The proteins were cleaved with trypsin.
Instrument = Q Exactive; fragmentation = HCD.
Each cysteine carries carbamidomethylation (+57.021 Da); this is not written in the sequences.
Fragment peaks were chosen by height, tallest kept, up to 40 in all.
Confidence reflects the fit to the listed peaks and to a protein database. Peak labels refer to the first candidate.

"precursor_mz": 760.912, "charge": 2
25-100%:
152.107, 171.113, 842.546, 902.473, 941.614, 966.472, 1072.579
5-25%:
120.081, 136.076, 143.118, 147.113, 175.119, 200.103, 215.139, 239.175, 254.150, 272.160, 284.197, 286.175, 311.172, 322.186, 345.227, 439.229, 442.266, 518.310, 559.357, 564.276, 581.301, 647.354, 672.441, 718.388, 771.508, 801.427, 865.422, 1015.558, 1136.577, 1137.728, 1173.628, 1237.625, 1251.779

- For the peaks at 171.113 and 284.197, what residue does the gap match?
  A gap of 113.084 fits leucine or isoleucine (L/I), residue mass 113.084.

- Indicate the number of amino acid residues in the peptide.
  The peptide has 13 residues.

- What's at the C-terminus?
  Arginine, written R.

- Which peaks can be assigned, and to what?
  y1 +R at 175.119, y2 +F at 322.186, y3 +K[Crotonyl] at 518.310, y4 +E at 647.354, y5 +A at 718.388, y6 +M[Oxidation] at 865.422, y7 +T at 966.472, y9 +GL at 1136.577, y10 +T at 1237.625, b2 +VA at 171.113, b3 +L at 284.197, b5 +TG at 442.266, y6-CH4SO at 801.427, y7-CH4SO at 902.473, y8-CH4SO at 1015.558, y9-CH4SO at 1072.579, y10-CH4SO at 1173.628, a2 at 143.118, int(LTG-H2O) at 254.150, int(LTG) at 272.160, int(ALT) at 286.175, immonium F at 120.081

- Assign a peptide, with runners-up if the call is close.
  VALTGLTM[Oxidation]AEK[Crotonyl]FR (99%)